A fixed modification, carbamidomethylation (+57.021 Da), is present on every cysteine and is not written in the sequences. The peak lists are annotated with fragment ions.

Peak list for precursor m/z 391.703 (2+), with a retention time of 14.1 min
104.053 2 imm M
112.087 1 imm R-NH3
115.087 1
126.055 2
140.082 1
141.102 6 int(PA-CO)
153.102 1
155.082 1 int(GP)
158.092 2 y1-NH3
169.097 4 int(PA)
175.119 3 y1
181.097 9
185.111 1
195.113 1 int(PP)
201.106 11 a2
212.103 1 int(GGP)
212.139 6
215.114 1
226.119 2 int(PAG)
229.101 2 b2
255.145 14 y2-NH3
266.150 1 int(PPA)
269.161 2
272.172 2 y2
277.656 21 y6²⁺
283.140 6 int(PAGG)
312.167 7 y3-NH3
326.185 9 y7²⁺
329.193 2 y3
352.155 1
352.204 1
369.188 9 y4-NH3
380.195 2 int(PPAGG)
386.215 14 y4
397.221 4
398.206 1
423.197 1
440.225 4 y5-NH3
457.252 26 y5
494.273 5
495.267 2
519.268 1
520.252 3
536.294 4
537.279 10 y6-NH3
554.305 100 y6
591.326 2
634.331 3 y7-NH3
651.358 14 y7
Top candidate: MPPAGGPR, very strong, 99%
PTMs: none | Calculated mass: 781.3905 Da | Backbone bonds with an ion: 7 of 7 | Measured neutral mass: 781.391 Da | Residues whose order the peaks leave open: none

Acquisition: Sample conditions: run type: standard. Fragmentation was done with HCD. The sample consists of synthetic peptides.